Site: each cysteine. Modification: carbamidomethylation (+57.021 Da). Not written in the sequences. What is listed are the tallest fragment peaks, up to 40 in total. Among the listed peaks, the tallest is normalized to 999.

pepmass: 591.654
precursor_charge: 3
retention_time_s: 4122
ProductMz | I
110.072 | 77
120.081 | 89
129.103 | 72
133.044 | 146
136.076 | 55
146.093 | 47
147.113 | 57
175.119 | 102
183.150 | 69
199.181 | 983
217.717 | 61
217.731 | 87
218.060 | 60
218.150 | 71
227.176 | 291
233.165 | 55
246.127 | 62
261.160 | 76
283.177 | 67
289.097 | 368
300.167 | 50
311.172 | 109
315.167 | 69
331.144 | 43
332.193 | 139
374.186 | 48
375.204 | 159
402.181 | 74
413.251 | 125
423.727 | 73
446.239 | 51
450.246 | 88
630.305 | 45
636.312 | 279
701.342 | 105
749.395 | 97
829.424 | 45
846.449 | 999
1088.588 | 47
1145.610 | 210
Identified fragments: y1 +R (175.119), y3 +QF (450.246), y5 +GE (636.312), y6 +L (749.395), y6²⁺ (375.204), y7 +P (846.449), y7²⁺ (423.727), y8 +K(gg) (1088.588), y9 +G (1145.610), b2 +LI (227.176), y7-NH3 (829.424), a2 (199.181), int. GC (218.060), int. AGC (289.097), int. GK(gg) (300.167), int. GCI (331.144), int. IAGC (402.181), int. IGK(gg) (413.251), immonium F (120.081), immonium C(cam) (133.044)
Suggested sequence: LIAGCIGK(gg)PLGEQFR (0.99)
PTMs: a diglycine remnant of ubiquitin on K8
Monoisotopic mass: 1771.9403 Da
Share of listed intensity explained: 75%
From protein: Exportin-5 (XPO5, Q9HAV4)
Position in protein: 1153-1167
Measured neutral mass: 1771.940 Da
Order not shown by the fragments: A3-I6, G11-E12, Q13-F14

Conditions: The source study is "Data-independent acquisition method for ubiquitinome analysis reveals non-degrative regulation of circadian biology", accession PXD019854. The sample originates from Homo sapiens. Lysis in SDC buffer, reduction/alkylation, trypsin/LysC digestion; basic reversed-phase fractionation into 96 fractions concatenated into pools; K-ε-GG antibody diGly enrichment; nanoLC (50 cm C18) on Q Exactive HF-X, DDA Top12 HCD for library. Sample details: strain: U2OS; material: cells; treatment: MG132 (proteasome inhibitor); dose: 10 µM; time: 4 h; medium: DMEM with 10% fetal bovine serum; extract: diGly (K-ε-GG) antibody enrichment; fraction: pool P2. Digestion was done with trypsin. The data were collected using HCD fragmentation.